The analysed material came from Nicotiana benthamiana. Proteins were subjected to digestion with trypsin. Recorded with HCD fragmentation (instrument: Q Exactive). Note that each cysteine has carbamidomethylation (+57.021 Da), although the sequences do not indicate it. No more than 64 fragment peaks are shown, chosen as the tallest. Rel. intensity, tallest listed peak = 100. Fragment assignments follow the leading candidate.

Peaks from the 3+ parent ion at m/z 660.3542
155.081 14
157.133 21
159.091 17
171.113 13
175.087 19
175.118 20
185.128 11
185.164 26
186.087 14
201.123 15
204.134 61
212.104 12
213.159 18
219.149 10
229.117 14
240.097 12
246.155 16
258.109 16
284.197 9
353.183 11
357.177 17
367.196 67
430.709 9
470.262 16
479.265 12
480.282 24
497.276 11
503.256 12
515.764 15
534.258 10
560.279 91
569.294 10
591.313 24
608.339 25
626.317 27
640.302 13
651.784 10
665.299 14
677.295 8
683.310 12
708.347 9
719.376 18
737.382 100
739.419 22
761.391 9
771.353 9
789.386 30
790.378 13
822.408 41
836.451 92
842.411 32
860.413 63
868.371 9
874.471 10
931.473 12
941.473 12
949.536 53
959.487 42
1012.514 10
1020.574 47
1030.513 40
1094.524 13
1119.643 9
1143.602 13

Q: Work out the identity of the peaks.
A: 204.134 (y(2)) | 367.196 (y(3)) | 480.282 (y(4)) | 608.339 (y(5)) | 737.382 (y(6)) | 836.451 (y(7)) | 949.536 (y(8)) | 1020.574 (y(9)) | 1119.643 (y(10)) | 155.081 (b(2)) | 212.104 (b(3)) | 497.276 (b(6)) | 626.317 (b(7)) | 789.386 (b(8)) | 860.413 (b(9)) | 959.487 (b(10)) | 1030.513 (b(11)) | 1143.602 (b(12)) | 591.313 (y(5)-NH3) | 719.376 (y(6)-H2O) | 479.265 (b(6)-H2O) | 842.411 (b(9)-H2O) | 941.473 (b(10)-H2O) | 1012.514 (b(11)-H2O) | 157.133 (int(AI-CO)) | 171.113 (int(AV)) | 185.128 (int(AI)) | 185.164 (int(LV-CO)) | 201.123 (int(VE-CO)) | 213.159 (int(LV)) | 229.117 (int(VE)) | 240.097 (int(EQ-H2O)) | 258.109 (int(EQ)) | 284.197 (int(VAL)) | 357.177 (int(VEQ)) | 470.262 (int(LVEQ)) | 534.258 (int(EQLY)) | 569.294 (int(PGTAIE))

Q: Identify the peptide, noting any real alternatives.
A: GPGTAIEYAVALVEQLYGK (near certain)

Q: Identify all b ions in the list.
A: b2, b3, b6, b7, b8, b9, b10, b11 and b12.